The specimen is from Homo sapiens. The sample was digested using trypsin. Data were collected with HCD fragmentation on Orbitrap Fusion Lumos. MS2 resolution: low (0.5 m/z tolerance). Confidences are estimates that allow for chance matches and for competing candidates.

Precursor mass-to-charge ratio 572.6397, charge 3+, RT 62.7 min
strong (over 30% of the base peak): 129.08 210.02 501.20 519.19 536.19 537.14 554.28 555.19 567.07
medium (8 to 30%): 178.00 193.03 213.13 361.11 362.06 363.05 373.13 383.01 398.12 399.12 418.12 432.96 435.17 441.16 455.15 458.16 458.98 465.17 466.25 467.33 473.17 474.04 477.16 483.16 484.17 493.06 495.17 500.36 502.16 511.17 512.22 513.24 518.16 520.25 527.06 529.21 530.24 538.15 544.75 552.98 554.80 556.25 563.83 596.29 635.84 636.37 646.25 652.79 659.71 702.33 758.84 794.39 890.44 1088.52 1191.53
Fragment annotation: 418.12 = y3 +KDR | 210.02 = y3++ | 646.25 = y5 +DL | 890.44 = y7 +DE | 1088.52 = y9 +PT | 544.75 = y9++ | 1191.53 = y10 +C | 596.29 = y10++ | 398.12 = y10+++ | 652.79 = y11++ +I | 702.33 = y12++ +V | 758.84 = y13++ +I | 794.39 = y14++ +A | 530.24 = y14+++ | 536.19 = b10++ | 567.07 = precursor-H2O+++
What it could be:
1. KAIVICPTDEDLKDR, very high
Molecular formula: C73H126N20O25S
Calculated monoisotopic mass: 1714.8924 Da
Error: +2.9 ppm
Cleavages seen: 9 of 14
From protein: Heterogeneous nuclear ribonucleoprotein U-like protein 1 (HNRNPUL1, Q9BUJ2)
Location: 527-541
Organism: Homo sapiens
Neutral mass: 1714.897 Da